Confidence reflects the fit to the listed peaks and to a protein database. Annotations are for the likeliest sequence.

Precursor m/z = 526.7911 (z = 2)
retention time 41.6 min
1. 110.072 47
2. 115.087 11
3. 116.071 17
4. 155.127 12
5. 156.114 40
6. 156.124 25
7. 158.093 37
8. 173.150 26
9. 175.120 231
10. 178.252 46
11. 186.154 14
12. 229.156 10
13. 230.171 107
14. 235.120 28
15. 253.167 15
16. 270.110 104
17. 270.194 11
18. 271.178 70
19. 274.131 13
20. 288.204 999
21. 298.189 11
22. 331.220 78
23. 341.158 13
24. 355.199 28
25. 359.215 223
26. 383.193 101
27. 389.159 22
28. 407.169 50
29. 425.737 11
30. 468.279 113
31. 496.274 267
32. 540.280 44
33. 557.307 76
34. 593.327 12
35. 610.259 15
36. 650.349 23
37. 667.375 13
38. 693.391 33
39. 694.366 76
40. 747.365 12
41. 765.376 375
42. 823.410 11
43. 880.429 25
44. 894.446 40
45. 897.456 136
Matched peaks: 110.072: immonium H; 158.093: y1-NH3; 175.120: y1; 230.171: whole tag; 235.120: int HP; 270.110: int PGD; 270.194: y2-H2O; 271.178: y2-NH3; 288.204: y2; 331.220: a1; 359.215: b1; 383.193: b5++; 407.169: int HPGD; 468.279: a2; 496.274: b2; 540.280: y5-NH3; 557.307: y5; 593.327: b3; 650.349: b4; 694.366: y6; 747.365: b5-H2O; 765.376: b5
Proposed peptides:
  [+229.1629]-EHPGDIR | very high, 99%
Modifications: a TMT 6/10/11-plex tag on the N-terminus
Calculated mass: 1051.5613 Da
Precursor mass error: +6.0 ppm
Cleavages seen: 6 of 6
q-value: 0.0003
Measured neutral mass: 1051.568 Da

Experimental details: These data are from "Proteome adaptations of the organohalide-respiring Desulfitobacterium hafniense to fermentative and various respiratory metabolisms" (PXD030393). The biological material was derived from Desulfitobacterium hafniense DCB-2. Conditions of this sample: strain: DCB-2; material: cells; extract: OFF-Gel peptide fraction; fraction: 05. Cleaved with trypsin. The spectra come from Orbitrap Fusion Lumos, and fragmentation was by HCD.